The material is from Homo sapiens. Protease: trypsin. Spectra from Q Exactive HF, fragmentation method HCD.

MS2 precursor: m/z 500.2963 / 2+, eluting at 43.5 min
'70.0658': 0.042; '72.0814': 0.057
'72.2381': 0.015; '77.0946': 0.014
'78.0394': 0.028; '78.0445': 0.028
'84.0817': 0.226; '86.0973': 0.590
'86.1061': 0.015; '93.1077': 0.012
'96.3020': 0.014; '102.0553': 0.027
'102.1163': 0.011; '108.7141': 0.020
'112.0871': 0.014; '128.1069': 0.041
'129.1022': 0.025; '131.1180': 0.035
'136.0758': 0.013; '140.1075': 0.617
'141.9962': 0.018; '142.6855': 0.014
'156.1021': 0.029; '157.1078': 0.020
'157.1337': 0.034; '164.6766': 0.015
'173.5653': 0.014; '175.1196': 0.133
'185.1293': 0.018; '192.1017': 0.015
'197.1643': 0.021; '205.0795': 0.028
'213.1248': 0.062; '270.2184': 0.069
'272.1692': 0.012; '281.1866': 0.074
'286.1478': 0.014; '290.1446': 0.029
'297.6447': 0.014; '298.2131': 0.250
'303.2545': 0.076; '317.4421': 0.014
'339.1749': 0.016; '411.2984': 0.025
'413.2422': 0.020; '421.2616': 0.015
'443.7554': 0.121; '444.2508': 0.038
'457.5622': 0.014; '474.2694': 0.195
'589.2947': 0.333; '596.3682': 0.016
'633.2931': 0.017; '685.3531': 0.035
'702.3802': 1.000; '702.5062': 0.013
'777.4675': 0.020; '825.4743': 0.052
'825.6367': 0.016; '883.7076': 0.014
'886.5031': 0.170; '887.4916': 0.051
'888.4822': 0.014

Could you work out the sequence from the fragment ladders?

Precursor: m/z 500.2963; charge: 2+; neutral mass: 998.578 Da.

The y series is read from the C-terminus and starts from water plus a proton (19.018):
y1 175.1196: +156.1018 = R
y2 290.1446: +115.0250 = D
y ion 474.2694: +184.1248 = possibly A + L/I
y ion 589.2947: +115.0253 = D
y ion 702.3802: +113.0855 = L/I
y ion 886.5031: +184.1229 = possibly A + L/I
From the end of the y ladder to the whole peptide (MH+): 113.08 = L/I

We read the b series from the N-terminus, starting from a proton (1.007):
b ion 298.2131: +297.2058 = a gap (residues unknown)
b ion 411.2984: +113.0853 = L/I
b ion 825.4743: +414.1759 = a gap (residues unknown)
Difference between MH+ less water and the last b ion: 156.10 = R

That gives L(184.1229 Da)LD(184.1248 Da)DR; these steps do not settle the rest. Each L may be isoleucine.

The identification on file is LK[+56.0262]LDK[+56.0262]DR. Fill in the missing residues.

K[+56.0262] weighs 184.121, for the gap of 184.1229.
K[+56.0262] weighs 184.121, for the gap of 184.1248.
Peptide mass: 998.576 Da (calculated).

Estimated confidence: 90%
Peak labels: 86.10: L/I immonium, 112.09: R-NH3 immonium, 157.11: y1-H2O, 175.12: y1, 270.22: a2, 281.19: b2-NH3, 286.15: y4-H2O²⁺, 290.14: y2, 298.21: b2, 411.30: b3, 413.24: b6²⁺, 443.76: y6²⁺, 474.27: y3, 589.29: y4, 685.35: y5-NH3, 702.38: y5, 825.47: b6, 886.50: y6